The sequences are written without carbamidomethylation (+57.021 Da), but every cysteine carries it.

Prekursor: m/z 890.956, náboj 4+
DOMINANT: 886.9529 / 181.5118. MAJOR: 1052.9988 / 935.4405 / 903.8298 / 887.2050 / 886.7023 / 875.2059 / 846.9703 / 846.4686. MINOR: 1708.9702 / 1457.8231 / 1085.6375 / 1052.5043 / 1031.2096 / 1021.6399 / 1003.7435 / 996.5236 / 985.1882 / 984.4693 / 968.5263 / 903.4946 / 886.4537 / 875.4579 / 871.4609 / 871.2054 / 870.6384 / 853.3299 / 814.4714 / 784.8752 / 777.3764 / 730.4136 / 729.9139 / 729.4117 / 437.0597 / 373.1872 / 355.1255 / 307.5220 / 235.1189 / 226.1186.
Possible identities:
1. EENVHEDFRLWITAEPHPQFPIGLLQM(+15.99)GIK | 60%
2. something else | 40%
Labelled peaks: precursor-NH3⁴⁺ 13C = 886.9529, precursor-NH3⁴⁺ 13C2 = 887.2050, b15²⁺ = 935.4405, y15²⁺ 13C = 846.9703, precursor-NH3⁴⁺ = 886.7023, y23³⁺ 13C = 903.8298, y15²⁺ = 846.4686, b17²⁺ 13C = 1052.9988, y10 = 1085.6375, y13²⁺ 13C2 = 730.4136, y23³⁺ = 903.4946, y13²⁺ 13C = 729.9139, b7 = 853.3299, y13 = 1457.8231, y13²⁺ = 729.4117, b17²⁺ = 1052.5043, precursor-H2O⁴⁺ = 886.4537, y15-CH4SO²⁺ = 814.4714, y10-CH4SO = 1021.6399, internal-PQF = 373.1872, b3-H2O = 355.1255, b12²⁺ = 784.8752

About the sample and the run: The biological source of the sample is Chlamydomonas reinhardtii. Sample conditions: strain: CC-4422 (dhc1b-3, mt+); genotype: dhc1b-3 temperature-sensitive dynein-2 heavy chain mutant; material: cilia; treatment: 34 °C for 10 hours, in situ DSSO cross-linking; medium: Tris-acetate-phosphate (TAP); extract: DSSO cross-linked peptides, size exclusion chromatography fraction; fraction: SEC A4. Enzyme: trypsin. Tandem mass spectra were obtained on Orbitrap Eclipse.